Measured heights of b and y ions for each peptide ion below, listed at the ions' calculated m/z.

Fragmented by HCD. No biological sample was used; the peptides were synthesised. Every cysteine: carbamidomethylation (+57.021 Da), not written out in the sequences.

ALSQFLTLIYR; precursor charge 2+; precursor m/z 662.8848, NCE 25
(925.551, 100) (y7);(778.482, 86) (y6);(665.398, 85) (y5);(1140.641, 57) (y9)
(185.128, 56) (b2);(338.182, 39) (y2);(451.266, 36) (y3);(570.824, 33) (y9(2+))
(564.350, 32) (y4);(547.287, 24) (b5);(1053.609, 18) (y8);(272.160, 16) (b3)
(400.219, 13) (b4);(527.308, 12) (y8(2+));(175.119, 11) (y1);(660.372, 11) (b6)
(761.419, 6) (b7);(874.503, 5) (b8);(627.366, 4) (y10(2+));(987.587, 3) (b9)
(463.279, 2) (y7(2+));(1150.651, 1) (b10);(333.203, 1) (y5(2+));(389.745, 1) (y6(2+))
(1253.725, 1) (y10)

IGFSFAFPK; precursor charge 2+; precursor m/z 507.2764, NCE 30
(900.461, 100) (y8);(244.166, 45) (y2);(696.372, 40) (y6);(843.440, 31) (y7)
(171.113, 21) (b2);(609.340, 19) (y5);(391.234, 14) (y3);(462.271, 9) (y4)
(422.224, 5) (y7(2+));(147.113, 4) (y1);(318.181, 3) (b3);(405.213, 1) (b4)

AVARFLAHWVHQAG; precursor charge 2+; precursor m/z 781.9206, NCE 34
(1151.647, 100) (b10);(866.500, 89) (b8);(412.194, 84) (y4);(1052.579, 64) (b9)
(526.793, 55) (b9(2+));(433.753, 54) (b8(2+));(576.327, 42) (b10(2+));(729.441, 41) (b7)
(644.857, 39) (b11(2+));(708.886, 34) (b12(2+));(275.135, 26) (y3);(744.405, 20) (b13(2+))
(511.262, 15) (y5);(658.404, 15) (b6)

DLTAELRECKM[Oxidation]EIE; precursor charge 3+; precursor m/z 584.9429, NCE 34
(762.855, 100) (y12(2+));(229.118, 75) (b2);(712.331, 56) (y11(2+));(148.060, 53) (y1)
(676.813, 28) (y10(2+));(643.330, 24) (b6);(612.292, 23) (y9(2+));(261.145, 22) (y2)
(330.166, 18) (b3);(537.222, 4) (y4);(665.317, 4) (y5);(555.750, 4) (y8(2+))
(825.348, 3) (y6);(746.842, 2) (b12(2+));(401.203, 1) (b4)